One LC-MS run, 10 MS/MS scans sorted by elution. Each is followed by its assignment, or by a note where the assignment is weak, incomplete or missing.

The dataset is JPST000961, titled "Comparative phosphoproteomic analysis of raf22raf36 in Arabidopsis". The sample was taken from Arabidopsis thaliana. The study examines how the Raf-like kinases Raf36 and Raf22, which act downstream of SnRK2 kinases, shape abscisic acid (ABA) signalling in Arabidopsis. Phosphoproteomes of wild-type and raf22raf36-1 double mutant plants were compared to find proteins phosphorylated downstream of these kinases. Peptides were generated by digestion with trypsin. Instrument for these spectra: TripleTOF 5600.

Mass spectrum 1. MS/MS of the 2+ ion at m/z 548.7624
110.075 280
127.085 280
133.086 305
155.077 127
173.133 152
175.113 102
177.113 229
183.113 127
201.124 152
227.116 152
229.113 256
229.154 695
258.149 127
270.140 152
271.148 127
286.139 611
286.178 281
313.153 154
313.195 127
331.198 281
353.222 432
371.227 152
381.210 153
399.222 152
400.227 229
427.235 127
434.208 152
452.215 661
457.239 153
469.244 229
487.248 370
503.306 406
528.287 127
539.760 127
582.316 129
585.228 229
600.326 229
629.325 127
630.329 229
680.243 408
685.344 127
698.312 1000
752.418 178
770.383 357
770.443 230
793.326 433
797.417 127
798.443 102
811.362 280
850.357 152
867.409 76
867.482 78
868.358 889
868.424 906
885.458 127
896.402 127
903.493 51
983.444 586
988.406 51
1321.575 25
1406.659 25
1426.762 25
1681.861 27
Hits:
#1 LDGLLSS[+79.9663]PSK (highly likely)
Formula: C44H78N11O19P
Intensity explained: 32%
Annotation:
201.124	a2
286.139	b3
331.198	y3
371.227	a4
381.210	b4-H2O
399.222	b4
487.248	y5-H3PO4
539.760	precursor-H2O^2+
585.228	y5
698.312	y6
770.443	y8-H3PO4
868.424	y8
983.444	y9

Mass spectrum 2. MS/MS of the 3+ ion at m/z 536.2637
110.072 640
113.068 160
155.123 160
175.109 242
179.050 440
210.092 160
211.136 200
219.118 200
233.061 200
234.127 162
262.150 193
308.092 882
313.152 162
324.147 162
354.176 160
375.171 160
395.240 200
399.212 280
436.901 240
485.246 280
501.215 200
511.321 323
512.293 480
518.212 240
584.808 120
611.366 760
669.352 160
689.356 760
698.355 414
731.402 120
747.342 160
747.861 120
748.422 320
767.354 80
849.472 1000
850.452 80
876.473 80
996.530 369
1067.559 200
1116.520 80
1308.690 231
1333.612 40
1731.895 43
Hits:
#1 ISS[+79.9663]ATAFTHVLHSR (about even)
#2 IS[+79.9663]SATAFTHVLHSR (about even)
Annotation (best match):
110.072	imm. H
262.150	y2
399.212	y3
485.246	internal FTHV
512.293	y4
584.808	y10^2+
611.366	y5
698.355	y13-H3PO4^2+
731.402	y6-NH3
747.342	y13^2+
748.422	y6
849.472	y7
996.530	y8
1067.559	y9
1308.690	y12-H3PO4

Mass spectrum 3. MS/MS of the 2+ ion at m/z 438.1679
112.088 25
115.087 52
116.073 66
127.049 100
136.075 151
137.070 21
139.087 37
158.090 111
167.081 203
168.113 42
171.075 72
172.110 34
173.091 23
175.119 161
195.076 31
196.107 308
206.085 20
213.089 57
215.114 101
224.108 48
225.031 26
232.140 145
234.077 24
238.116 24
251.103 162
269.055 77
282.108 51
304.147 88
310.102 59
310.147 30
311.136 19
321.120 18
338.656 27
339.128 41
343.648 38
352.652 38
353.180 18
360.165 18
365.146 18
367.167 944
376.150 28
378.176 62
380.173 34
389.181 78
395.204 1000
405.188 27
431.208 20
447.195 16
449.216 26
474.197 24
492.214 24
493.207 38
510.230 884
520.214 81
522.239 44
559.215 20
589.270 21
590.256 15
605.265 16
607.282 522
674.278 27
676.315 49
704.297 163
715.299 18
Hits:
#1 TS[+79.9663]PDYGR (almost certain)
Formula: C33H51N10O16P
Intensity explained: 54%
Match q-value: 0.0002
Annotation:
112.088	imm. R-NH3
136.075	imm. Y
158.090	y1-NH3
171.075	b2-H3PO4
175.119	y1
213.089	internal PD
215.114	y2-NH3
232.140	y2
269.055	b2
304.147	y5^2+
338.656	y6-H3PO4^2+
376.150	internal PDY
378.176	y3-NH3
389.181	precursor-H3PO4^2+
395.204	y3
492.214	y4-H2O
493.207	y4-NH3
510.230	y4
589.270	y5-H2O
590.256	y5-NH3
607.282	y5

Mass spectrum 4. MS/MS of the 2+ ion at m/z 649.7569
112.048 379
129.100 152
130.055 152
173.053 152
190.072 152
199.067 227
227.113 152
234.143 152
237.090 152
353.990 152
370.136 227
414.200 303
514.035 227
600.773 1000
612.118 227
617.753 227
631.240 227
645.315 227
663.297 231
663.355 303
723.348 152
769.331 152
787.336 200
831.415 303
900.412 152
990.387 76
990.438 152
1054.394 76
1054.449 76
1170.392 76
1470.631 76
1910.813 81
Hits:
#1 DGQLM[+15.9949]HAES[+79.9663]SK (highly likely)
#2 DGQLM[+15.9949]HAESS[+79.9663]K (less likely)
Formula: C48H80N15O23PS
Intensity explained: 32%
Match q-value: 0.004
Annotation (best match):
173.053	b2
234.143	y2
414.200	b4
600.773	precursor-H3PO4^2+
769.331	b7
787.336	y7-H3PO4
900.412	y8-H3PO4

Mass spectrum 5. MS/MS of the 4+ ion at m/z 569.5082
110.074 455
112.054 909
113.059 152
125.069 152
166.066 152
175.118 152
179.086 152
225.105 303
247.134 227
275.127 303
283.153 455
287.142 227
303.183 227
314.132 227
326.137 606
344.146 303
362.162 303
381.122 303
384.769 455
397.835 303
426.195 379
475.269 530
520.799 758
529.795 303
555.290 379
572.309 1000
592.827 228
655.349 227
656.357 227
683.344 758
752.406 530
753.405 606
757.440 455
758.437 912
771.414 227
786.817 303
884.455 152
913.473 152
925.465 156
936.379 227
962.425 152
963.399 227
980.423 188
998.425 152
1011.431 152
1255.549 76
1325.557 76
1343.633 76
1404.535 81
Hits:
#1 HSHHHSSSTPSAATPT[+79.9663]PTAGAR (more likely than not)
Annotation:
110.074	imm. H
175.118	y1
303.183	y3
344.146	b3-H2O
362.162	b3
475.269	y5
555.290	y6-NH3
572.309	y6
655.349	y7-H3PO4
752.406	y8-H3PO4
980.423	b9-H2O
998.425	b9

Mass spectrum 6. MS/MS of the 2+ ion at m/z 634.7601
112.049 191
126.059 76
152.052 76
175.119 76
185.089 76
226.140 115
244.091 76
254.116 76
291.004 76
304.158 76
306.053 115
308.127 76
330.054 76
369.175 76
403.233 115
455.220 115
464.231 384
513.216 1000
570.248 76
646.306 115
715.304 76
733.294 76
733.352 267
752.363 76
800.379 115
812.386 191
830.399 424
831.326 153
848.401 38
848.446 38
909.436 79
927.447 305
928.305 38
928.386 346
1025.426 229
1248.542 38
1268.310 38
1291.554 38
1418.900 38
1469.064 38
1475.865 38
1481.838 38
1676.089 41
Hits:
#1 ENPPSS[+79.9663]SSVER (about even)
#2 ENPPSSS[+79.9663]SVER (less likely)
#3 ENPPSSSS[+79.9663]VER (less likely)
#4 ENPPS[+79.9663]SSSVER (less likely)
Annotation (best match):
175.119	y1
244.091	b2
304.158	y2
403.233	y3
464.231	y9-H3PO4^2+
513.216	y9^2+
570.248	y10^2+
646.306	y6-H3PO4
733.352	y7-H3PO4
830.399	y8-H3PO4
831.326	y7
927.447	y9-H3PO4
928.386	y8
1025.426	y9

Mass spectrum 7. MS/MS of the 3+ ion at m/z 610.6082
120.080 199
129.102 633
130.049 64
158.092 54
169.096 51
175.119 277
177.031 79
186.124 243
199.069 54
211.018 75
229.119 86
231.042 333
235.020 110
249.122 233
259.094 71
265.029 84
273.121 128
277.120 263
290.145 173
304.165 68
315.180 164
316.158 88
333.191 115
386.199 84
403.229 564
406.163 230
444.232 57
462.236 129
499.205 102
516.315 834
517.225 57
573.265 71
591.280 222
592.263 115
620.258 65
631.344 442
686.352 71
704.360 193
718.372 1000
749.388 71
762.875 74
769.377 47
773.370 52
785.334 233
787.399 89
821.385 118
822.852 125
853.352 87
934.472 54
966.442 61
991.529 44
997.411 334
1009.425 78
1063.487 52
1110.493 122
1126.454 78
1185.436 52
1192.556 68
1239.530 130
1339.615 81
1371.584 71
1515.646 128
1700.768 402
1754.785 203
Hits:
#1 VC[+57.0215]AVM[+15.9949]SM[+15.9949]WLETWER (about even)
#2 M[+15.9949]HHLGSDSPSSSTSLDR (less likely)
Annotation (best match):
158.092	y1-NH3
175.119	y1
304.165	y2
591.280	y4
997.411	b8
1110.493	b9
1239.530	b10

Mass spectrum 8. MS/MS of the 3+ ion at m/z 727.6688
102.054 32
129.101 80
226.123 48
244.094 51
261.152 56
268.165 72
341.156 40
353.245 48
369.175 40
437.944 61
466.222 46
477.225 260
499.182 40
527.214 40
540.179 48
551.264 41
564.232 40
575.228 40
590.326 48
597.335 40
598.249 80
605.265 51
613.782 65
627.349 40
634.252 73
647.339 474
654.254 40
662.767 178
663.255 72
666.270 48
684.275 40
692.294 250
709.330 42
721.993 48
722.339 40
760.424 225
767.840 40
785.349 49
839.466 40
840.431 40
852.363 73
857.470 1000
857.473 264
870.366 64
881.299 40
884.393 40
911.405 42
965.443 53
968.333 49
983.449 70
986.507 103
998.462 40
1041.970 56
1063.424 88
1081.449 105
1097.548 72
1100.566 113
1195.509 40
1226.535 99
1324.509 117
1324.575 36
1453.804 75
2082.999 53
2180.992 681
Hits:
#1 VS[+79.9663]GSEHGFSLNEPLGISENK (about even)
#2 VSGS[+79.9663]EHGFSLNEPLGISENK (less likely)
#3 VSGSEHGFS[+79.9663]LNEPLGISENK (less likely)
Annotation (best match):
102.054	imm. E
129.101	y1-H2O
226.123	b3-H3PO4
244.094	internal NE
261.152	y2
268.165	internal PLG
477.225	y4
540.179	b5
590.326	y5
598.249	b11^2+
613.782	b12-H3PO4^2+
647.339	y6
654.254	b12-NH3^2+
662.767	b12^2+
721.993	precursor-NH3^3+
760.424	y7
767.840	b14^2+
839.466	y8-H2O
840.431	y8-NH3
857.473	y8
870.366	b9-H3PO4
968.333	b9
983.449	b10-H3PO4
986.507	y9
1063.424	b10-H2O
1081.449	b10
1100.566	y10
1226.535	b12-H3PO4
1324.509	b12
2180.992	precursor

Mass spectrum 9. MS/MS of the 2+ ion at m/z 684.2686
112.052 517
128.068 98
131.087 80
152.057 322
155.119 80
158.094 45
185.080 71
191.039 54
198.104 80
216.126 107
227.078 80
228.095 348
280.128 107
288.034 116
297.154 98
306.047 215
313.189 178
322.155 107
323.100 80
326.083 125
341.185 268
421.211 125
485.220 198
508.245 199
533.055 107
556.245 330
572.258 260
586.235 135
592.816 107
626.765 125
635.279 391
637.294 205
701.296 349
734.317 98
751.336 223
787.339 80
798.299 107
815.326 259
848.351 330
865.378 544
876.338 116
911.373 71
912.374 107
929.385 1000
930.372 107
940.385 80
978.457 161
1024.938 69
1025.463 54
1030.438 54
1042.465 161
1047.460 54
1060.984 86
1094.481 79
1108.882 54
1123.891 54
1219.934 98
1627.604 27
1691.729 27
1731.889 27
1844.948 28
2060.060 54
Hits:
#1 SAS[+79.9663]INNESYM[+15.9949]R (more likely than not)
#2 S[+79.9663]ASINNESYM[+15.9949]R (less likely)
Annotation (best match):
158.094	y1-NH3
228.095	b3-H3PO4
322.155	y2
341.185	b4-H3PO4
485.220	y3
556.245	y9-H3PO4^2+
572.258	y4
635.279	precursor-H3PO4^2+
637.294	y5-CH4SO
701.296	y5
751.336	y6-CH4SO
865.378	y7-CH4SO
911.373	y7-H2O
929.385	y7
1042.465	y8

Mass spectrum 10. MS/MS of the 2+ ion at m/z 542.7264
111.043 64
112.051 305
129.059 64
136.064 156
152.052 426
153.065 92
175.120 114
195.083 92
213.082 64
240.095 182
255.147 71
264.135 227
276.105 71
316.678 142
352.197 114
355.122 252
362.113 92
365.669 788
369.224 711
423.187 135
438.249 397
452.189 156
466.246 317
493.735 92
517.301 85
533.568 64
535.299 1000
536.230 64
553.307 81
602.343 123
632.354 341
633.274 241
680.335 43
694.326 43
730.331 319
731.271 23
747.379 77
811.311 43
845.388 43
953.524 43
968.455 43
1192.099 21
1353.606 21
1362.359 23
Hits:
#1 [-17.0265]-QQDPPS[+79.9663]PPR (almost certain)
Formula: C43H66N13O18P
Intensity explained: 65%
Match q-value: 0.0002
Annotation:
175.120	y1
240.095	b2
255.147	y2-NH3
316.678	y6-H3PO4^2+
352.197	y3-NH3
355.122	b3
362.113	internal PPS[+79.9663]
365.669	y6^2+
369.224	y3
423.187	y7^2+
438.249	y4-H3PO4
493.735	precursor-H3PO4^2+
535.299	y5-H3PO4
536.230	y4
632.354	y6-H3PO4
633.274	y5
730.331	y6
747.379	y7-H3PO4